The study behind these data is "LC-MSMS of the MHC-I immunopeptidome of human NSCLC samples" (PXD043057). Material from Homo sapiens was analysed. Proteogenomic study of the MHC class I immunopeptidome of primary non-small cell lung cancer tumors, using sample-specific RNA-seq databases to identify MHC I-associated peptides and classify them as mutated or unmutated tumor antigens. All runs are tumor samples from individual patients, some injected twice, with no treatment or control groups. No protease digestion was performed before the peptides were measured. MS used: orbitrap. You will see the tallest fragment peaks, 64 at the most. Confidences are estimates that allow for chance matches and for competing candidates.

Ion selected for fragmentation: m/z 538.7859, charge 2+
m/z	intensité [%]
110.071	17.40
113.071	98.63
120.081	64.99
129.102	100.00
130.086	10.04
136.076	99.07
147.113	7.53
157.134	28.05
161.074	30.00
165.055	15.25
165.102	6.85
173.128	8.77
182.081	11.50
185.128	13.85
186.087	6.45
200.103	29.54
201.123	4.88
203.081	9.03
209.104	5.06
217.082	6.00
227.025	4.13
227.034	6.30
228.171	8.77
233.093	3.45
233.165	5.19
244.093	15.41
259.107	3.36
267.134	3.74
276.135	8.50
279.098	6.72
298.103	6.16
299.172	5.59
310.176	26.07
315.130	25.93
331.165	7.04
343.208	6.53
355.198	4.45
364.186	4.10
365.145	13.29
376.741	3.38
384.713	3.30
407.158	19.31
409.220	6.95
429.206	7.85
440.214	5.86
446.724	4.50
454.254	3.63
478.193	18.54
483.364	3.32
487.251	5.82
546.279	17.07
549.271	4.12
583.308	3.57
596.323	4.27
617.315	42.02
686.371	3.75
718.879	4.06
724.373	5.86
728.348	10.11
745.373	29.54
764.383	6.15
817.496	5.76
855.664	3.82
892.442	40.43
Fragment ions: 182.081 (y1), 409.220 (y3), 546.279 (y4), 617.315 (y5), 745.373 (y6), 892.442 (y7), 446.724 (y7 2+), 185.128 (b2), 728.348 (y6-NH3), 157.134 (a2), 110.071 (imm. H), 120.081 (imm. F), 136.076 (imm. Y)
Ranking:
1) ALFQAHARY	99%
Elemental formula: C50H73N15O12; Theoretical neutral mass: 1075.5563 Da; Precursor error: +0.9 ppm; Matched intensity: 39%; Bond coverage: 6 of 8; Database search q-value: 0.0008; Residues the ladder does not order: A1-L2, A7-R8